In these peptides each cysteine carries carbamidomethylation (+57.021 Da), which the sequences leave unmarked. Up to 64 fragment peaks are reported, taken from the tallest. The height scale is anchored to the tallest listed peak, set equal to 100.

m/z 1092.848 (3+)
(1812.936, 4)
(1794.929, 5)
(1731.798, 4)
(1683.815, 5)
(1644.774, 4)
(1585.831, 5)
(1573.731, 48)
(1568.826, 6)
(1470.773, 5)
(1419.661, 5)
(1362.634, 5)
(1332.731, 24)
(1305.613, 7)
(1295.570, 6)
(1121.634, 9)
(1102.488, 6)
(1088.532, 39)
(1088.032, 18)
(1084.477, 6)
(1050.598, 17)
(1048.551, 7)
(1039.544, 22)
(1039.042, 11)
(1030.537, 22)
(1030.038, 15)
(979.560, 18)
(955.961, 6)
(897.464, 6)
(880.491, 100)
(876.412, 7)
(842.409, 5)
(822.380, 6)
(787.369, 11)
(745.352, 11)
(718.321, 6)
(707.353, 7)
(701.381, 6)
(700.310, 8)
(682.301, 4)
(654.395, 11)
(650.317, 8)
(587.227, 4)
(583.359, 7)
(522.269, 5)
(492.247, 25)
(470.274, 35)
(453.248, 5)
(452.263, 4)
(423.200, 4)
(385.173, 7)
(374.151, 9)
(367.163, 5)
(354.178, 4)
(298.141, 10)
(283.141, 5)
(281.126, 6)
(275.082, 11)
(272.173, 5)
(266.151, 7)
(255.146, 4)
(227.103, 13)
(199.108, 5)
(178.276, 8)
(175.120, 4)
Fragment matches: 175.120 (y1), 199.108 (int PT), 227.103 (int PE), 255.146 (y2-NH3), 266.151 (int PPA), 272.173 (y2), 275.082 (b2), 283.141 (int PNA), 298.141 (int PEA), 354.178 (int PNAA), 374.151 (b3), 385.173 (int PEAS), 452.263 (y4-H2O), 453.248 (y4-NH3), 470.274 (y4), 492.247 (int PPAPE), 583.359 (y5), 587.227 (b6-H2O), 654.395 (y6), 700.310 (b7-H2O), 701.381 (y14-H3PO4^2+), 718.321 (b7), 842.409 (y16^2+), 880.491 (y8), 979.560 (y9), 1039.042 (y21-H3PO4^2+), 1039.544 (y21-H3PO4^2+ 13C), 1050.598 (y10), 1084.477 (b11-H2O), 1088.032 (y21^2+), 1088.532 (y21^2+ 13C), 1102.488 (b11), 1121.634 (y11), 1332.731 (y13), 1585.831 (y16-H3PO4), 1683.815 (y16)
Putative peptide: NCVGSSLPEASPPAPEPSS[Phospho]PNAAVPEAIPTPR
Assignment confidence: good, 95%
Could also be: NCVGSSLPEASPPAPEPS[Phospho]SPNAAVPEAIPTPR - speculative, 5%
Too few site-determining ions to place the modification firmly.
PTMs: phosphorylation on S19
Bonds covered: 15 of 31
Observed mass: 3275.522 Da

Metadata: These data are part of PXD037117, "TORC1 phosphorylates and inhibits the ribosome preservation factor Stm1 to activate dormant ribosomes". The study covers Saccharomyces cerevisiae and Homo sapiens. Conditions of this sample: extract: phosphopeptides (Fe(III)-IMAC enrichment). Analysis was carried out on Orbitrap Fusion Lumos.